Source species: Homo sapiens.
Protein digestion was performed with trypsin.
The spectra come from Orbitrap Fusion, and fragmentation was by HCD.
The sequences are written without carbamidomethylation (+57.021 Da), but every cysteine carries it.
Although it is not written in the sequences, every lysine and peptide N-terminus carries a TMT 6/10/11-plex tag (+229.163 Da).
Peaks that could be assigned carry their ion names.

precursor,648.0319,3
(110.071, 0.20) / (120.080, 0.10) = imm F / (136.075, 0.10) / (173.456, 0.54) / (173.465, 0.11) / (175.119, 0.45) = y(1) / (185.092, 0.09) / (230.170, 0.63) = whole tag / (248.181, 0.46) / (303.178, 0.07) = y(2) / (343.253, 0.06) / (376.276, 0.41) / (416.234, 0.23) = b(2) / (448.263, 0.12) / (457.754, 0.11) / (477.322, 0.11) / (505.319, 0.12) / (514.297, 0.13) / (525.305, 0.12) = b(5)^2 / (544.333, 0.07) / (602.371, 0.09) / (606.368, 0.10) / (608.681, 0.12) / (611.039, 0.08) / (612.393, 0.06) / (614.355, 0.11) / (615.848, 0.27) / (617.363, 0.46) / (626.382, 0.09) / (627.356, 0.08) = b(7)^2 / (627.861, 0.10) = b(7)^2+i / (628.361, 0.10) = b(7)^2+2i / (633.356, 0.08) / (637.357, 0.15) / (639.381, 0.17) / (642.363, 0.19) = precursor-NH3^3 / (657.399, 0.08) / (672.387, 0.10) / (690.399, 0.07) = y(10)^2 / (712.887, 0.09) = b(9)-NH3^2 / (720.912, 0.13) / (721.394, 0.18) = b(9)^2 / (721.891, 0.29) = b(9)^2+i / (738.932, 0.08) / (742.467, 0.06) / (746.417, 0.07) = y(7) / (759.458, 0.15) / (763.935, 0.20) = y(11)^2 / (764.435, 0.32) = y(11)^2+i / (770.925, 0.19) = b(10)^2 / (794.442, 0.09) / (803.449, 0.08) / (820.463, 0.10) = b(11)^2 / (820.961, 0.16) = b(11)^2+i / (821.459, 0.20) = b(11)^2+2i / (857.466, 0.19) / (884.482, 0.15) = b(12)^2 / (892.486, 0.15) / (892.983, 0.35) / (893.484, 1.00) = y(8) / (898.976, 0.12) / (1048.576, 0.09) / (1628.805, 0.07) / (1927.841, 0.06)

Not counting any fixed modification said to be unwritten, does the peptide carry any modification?
No, none to report.

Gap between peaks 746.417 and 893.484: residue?
The spacing comes out at 147.067. That corresponds to phenylalanine (F), residue mass 147.068.

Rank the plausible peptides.
ADFKEFGTSVVQR
Confidence: confident, 99%

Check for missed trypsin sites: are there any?
1, on the C-terminal side of K4.

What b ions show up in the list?
b2, b5, b7, b9, b10, b11 and b12.

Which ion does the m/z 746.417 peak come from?
m/z 746.417 = y(7); the last 7 residues (GTSVVQR), charge 1+.

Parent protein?
Actin-related protein T2 (ACTRT2, Q8TDY3), residues 362 to 374.